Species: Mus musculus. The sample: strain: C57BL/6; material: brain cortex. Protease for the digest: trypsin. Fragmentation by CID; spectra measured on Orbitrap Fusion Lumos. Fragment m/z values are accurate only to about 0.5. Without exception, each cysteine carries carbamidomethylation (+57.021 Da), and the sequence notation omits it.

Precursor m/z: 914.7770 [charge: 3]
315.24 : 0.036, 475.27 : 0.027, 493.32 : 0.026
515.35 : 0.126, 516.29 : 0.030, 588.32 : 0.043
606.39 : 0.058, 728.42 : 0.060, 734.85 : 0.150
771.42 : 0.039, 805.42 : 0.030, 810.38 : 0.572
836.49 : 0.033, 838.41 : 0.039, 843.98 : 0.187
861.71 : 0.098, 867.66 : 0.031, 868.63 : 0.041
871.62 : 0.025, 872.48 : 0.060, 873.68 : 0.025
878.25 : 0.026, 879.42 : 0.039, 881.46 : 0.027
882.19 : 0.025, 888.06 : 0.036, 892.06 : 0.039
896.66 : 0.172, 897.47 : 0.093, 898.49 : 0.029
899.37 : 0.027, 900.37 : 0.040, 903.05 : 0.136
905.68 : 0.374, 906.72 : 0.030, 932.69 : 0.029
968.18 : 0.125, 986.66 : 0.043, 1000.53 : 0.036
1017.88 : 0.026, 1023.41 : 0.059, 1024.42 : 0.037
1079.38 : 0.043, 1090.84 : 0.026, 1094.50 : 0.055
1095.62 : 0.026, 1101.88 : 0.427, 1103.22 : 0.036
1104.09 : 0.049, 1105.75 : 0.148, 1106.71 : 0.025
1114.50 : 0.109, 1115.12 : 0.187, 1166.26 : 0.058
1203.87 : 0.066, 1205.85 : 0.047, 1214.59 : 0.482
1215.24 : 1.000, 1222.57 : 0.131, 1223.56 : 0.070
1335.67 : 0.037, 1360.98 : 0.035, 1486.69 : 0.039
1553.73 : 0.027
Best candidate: AAATPEPAVAQPDSTALEGATGQAPPSSK and a sodium ion in place of a proton (+21.982 Da), position not fixed by the fragments
Estimated confidence: tentative
Identified fragments:
* 515.35 = y5
* 771.42 = y8
* 872.48 = y9
* 1000.53 = y11
* 868.63 = y18++
* 932.69 = y19++
* 968.18 = y20++
* 1101.88 = y23++
* 1166.26 = y24++
* 1214.59 = y25++
* 315.24 = b4
* 879.42 = b10
* 986.66 = b21++
* 1114.50 = b24++
* 1105.75 = b24-H2O++
* 516.29 = y5 iso1
* 873.68 = y9 iso1